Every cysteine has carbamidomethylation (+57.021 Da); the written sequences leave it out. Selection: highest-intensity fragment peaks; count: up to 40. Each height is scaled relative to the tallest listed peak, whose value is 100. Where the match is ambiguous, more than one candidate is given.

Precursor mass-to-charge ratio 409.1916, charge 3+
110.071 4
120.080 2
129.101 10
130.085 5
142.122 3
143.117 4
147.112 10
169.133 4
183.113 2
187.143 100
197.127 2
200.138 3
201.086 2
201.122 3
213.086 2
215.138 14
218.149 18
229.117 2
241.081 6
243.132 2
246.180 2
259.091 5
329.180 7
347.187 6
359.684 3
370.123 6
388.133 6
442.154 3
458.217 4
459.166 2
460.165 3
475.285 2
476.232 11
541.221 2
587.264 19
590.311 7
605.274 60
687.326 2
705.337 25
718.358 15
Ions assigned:
| m/z | ion |
|---|---|
| 110.071 | imm. H |
| 120.080 | imm. F |
Rank 1: IFHTNDEHGR (confidence 0.60)
Neutral mass: 1224.553 Da

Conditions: Proteins were digested with trypsin. Note that the data were acquired on Orbitrap Exploris 480 with HCD fragmentation.